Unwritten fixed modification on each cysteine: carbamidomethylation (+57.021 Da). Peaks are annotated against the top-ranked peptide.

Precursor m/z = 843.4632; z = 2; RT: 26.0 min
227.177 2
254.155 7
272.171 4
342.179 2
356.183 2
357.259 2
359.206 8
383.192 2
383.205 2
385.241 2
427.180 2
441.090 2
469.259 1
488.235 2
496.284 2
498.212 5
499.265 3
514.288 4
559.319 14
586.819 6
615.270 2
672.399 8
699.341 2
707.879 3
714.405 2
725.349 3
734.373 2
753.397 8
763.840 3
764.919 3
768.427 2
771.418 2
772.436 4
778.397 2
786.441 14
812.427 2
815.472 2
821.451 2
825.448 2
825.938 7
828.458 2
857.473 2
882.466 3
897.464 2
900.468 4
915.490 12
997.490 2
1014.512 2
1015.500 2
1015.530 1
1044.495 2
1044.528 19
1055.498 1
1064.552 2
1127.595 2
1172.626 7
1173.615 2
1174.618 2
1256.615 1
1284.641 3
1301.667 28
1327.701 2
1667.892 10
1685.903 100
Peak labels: 1685.903: precursor, 1301.667: y11, 1044.528: y9, 559.319: y5, 786.441: y7, 915.490: y8, 672.399: y6, 359.206: y3, 1172.626: y10, 254.155: b3-H2O, 586.819: y10++, 514.288: b5, 272.171: y2, 900.468: b8, 1284.641: y11-NH3, 707.879: b13++, 882.466: b8-H2O, 227.177: internal LL, 1127.595: b10, 342.179: y3-NH3, 997.490: b9-NH3, 496.284: b5-H2O, 1327.701: b12, 385.241: b4, 768.427: y7-H2O, 897.464: y8-H2O, 771.418: b7, 1014.512: b9
Candidates, best first:
#1 GTLLEKEENITVSPR (99%)
PTMs: none
Elemental formula: C72H124N20O26
Matched intensity: 73%
Bonds covered: 9 of 14

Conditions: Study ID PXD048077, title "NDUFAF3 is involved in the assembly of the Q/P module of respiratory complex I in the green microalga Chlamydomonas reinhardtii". Sample from Chlamydomonas reinhardtii. The study asks how mitochondrial complex I, including the ferredoxin bridge and carbonic anhydrase domain, is assembled in Chlamydomonas reinhardtii, focusing on the assembly factor NDUFAF3. Mitochondria from a strain with C-terminally 3xFLAG-tagged NDUFAF3 were used for anti-FLAG immunoprecipitations, compared with wild-type mitochondria. Protein G immunoprecipitations with or without TYKY antibodies were also run, and interacting proteins were identified by mass spectrometry. Peptides were generated by digestion with trypsin. Instrument for these spectra: Q Exactive.